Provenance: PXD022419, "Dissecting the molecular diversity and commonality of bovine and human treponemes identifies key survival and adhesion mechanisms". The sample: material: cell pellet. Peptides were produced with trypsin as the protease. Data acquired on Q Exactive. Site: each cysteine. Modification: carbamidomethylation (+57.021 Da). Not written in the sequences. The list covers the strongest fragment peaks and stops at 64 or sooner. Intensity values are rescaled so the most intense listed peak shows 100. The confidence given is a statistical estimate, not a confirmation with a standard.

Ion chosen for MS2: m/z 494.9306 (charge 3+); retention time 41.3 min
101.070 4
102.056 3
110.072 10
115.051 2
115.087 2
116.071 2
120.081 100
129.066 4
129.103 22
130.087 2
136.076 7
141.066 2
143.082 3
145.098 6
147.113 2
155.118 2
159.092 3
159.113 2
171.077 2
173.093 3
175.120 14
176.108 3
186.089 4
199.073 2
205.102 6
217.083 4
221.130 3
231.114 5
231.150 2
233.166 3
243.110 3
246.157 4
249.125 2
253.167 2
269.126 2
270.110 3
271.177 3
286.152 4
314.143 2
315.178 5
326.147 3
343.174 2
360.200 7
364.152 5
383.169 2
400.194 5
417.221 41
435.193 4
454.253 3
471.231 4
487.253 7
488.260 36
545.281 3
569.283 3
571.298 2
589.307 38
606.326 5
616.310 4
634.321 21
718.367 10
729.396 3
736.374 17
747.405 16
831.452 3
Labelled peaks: immonium Q = 101.070, immonium E = 102.056, GG internal = 115.051, AA-CO internal = 115.087, immonium F = 120.081, AG internal = 129.066, AA internal = 143.082, TA-CO internal = 145.098, TA internal = 173.093, y1 = 175.120, GQ internal = 186.089, SE-H2O internal = 199.073, SE internal = 217.083, FT-CO internal = 221.130, FT-H2O internal = 231.114, GGQ internal = 243.110, FT internal = 249.125, b3-H2O = 253.167, b3 = 271.177, y2-NH3 = 286.152, y3-NH3 = 343.174, y3 = 360.200, SEF internal = 364.152, y4-NH3 = 400.194, y4 = 417.221, y5-NH3 = 471.231, b5 = 487.253, y5 = 488.260, y6-H2O = 571.298, y6 = 589.307, a6 = 606.326, b6-H2O = 616.310, b6 = 634.321, y7-H2O = 718.367, b7-H2O = 729.396, y7 = 736.374, b7 = 747.405, y8-H2O = 831.452
Best candidate: KAASEFLFTAGGQR, 99%
Modifications: none; Molecular formula: C66H103N19O20; Precursor mass error: +4.9 ppm; Backbone bonds with an ion: 9 of 13; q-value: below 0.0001; From protein: Selenide, water dikinase (selD, A0A0B7GWY0); Measured neutral mass: 1481.770 Da; Order not shown by the fragments: K1-A3, S4-E5, G12-Q13